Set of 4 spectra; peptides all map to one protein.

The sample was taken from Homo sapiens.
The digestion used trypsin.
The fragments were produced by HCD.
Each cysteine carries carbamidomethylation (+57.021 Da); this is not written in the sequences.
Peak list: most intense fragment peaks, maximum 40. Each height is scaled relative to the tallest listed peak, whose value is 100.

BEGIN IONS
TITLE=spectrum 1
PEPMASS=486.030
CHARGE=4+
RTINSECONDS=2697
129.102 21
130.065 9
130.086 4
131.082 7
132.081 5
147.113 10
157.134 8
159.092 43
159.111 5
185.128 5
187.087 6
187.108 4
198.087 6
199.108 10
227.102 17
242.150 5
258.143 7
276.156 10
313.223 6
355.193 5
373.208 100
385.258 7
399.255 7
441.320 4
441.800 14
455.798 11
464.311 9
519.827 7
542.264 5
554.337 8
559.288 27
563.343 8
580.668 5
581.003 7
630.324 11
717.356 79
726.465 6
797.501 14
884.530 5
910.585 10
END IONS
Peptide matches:
#1 KLAKWVAIQSVSAWPEK - high, 99%
Peak assignments:
* 147.113 = y1
* 276.156 = y2
* 373.208 = y3
* 187.108 = y3²⁺
* 559.288 = y4
* 630.324 = y5
* 717.356 = y6
* 313.223 = b3
* 441.320 = b4
* 726.465 = b6
* 797.501 = b7
* 399.255 = b7²⁺
* 910.585 = b8
* 455.798 = b8²⁺
* 519.827 = b9²⁺
* 563.343 = b10²⁺
* 129.102 = y1-H2O
* 130.086 = y1-NH3
* 258.143 = y2-H2O
* 355.193 = y3-H2O
* 542.264 = y4-NH3
* 554.337 = b10-H2O²⁺
* 157.134 = LA-CO internal
* 185.128 = LA internal
* 199.108 = PE-CO internal
* 227.102 = PE internal
* 242.150 = IQ internal
* 159.092 = Imm-W

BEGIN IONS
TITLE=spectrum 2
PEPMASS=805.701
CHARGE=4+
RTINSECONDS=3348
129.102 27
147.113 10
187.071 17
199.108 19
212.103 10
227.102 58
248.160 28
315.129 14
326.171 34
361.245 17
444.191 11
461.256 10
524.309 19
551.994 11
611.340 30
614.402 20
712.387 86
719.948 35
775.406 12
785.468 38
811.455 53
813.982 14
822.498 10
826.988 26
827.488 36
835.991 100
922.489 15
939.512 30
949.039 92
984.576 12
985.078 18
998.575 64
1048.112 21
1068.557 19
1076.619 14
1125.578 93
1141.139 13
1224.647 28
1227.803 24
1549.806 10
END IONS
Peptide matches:
#1 KVVGKFSIRLVPNMTPEVVGEQVTSYLTK - high, 99%
Peak assignments:
* 147.113 = y1
* 248.160 = y2
* 361.245 = y3
* 524.309 = y4
* 611.340 = y5
* 712.387 = y6
* 811.455 = y7
* 939.512 = y8
* 1068.557 = y9
* 1125.578 = y10
* 1224.647 = y11
* 1549.806 = y14
* 775.406 = y14²⁺
* 1227.803 = b11
* 614.402 = b11²⁺
* 719.948 = b13²⁺
* 785.468 = b14²⁺
* 835.991 = b15²⁺
* 949.039 = b17²⁺
* 998.575 = b18²⁺
* 1048.112 = b19²⁺
* 1076.619 = b20²⁺
* 1141.139 = b21²⁺
* 129.102 = y1-H2O
* 922.489 = y8-NH3
* 461.256 = y8-H2O²⁺
* 826.988 = b15-H2O²⁺
* 187.071 = GE internal
* 199.108 = TP internal
* 212.103 = PN internal
* 227.102 = PE internal
* 315.129 = GEQ internal
* 326.171 = PEV internal
* 444.191 = PNMT internal
* 827.488 = b15-H2O²⁺ M+1

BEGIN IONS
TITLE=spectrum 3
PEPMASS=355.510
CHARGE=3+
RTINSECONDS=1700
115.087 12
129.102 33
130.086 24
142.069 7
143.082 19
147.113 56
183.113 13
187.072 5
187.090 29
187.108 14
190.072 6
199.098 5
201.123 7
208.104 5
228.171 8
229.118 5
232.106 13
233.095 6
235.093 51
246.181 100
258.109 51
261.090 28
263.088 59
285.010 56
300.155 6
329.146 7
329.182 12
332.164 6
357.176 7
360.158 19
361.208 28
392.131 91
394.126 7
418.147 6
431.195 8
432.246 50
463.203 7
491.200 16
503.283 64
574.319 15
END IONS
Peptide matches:
#1 MMEVAAADVK - high, 99%
Peak assignments:
* 147.113 = y1
* 246.181 = y2
* 361.208 = y3
* 432.246 = y4
* 503.283 = y5
* 574.319 = y6
* 263.088 = b2
* 392.131 = b3
* 491.200 = b4
* 129.102 = y1-H2O
* 130.086 = y1-NH3
* 228.171 = y2-H2O
* 235.093 = a2
* 463.203 = a4
* 115.087 = AA-CO internal
* 143.082 = AA internal
* 187.072 = AD internal
* 201.123 = EV-CO internal
* 229.118 = EV internal
* 233.095 = ME-CO internal
* 258.109 = AAD internal
* 261.090 = ME internal
* 300.155 = EVA internal
* 329.146 = AAAD internal
* 357.176 = AADV internal
* 360.158 = MEV internal
* 431.195 = MEVA internal

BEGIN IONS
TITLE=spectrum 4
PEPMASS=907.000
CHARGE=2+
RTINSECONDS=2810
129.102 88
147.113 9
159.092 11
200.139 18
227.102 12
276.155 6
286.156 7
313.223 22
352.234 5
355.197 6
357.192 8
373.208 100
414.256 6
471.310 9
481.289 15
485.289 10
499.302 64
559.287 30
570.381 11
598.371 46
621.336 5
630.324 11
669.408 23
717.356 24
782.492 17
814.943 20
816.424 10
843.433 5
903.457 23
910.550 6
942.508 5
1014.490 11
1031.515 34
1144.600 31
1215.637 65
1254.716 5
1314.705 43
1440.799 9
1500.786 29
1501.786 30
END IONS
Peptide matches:
#1 LAKWVAIQSVSAWPEK - high, 99%
Peak assignments:
* 147.113 = y1
* 276.155 = y2
* 373.208 = y3
* 559.287 = y4
* 630.324 = y5
* 717.356 = y6
* 816.424 = y7
* 903.457 = y8
* 1031.515 = y9
* 1144.600 = y10
* 1215.637 = y11
* 1314.705 = y12
* 1500.786 = y13
* 814.943 = y14²⁺
* 313.223 = b3
* 499.302 = b4
* 598.371 = b5
* 669.408 = b6
* 782.492 = b7
* 910.550 = b8
* 1254.716 = b12
* 1440.799 = b13
* 129.102 = y1-H2O
* 355.197 = y3-H2O
* 1014.490 = y9-NH3
* 481.289 = b4-H2O
* 471.310 = a4
* 200.139 = AK internal
* 227.102 = PE internal
* 286.156 = WV internal
* 357.192 = WVA internal
* 485.289 = AKWV internal
* 159.092 = Imm-W
* 1501.786 = y13 M+1

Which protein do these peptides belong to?
Cytosolic non-specific dipeptidase (CNDP2, Q96KP4).

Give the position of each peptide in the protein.
KLAKWVAIQSVSAWPEK (21-37), LAKWVAIQSVSAWPEK (22-37), MMEVAAADVK (44-53), KVVGKFSIRLVPNMTPEVVGEQVTSYLTK (335-363).

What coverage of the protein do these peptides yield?
56 of 475 residues, which is 12%.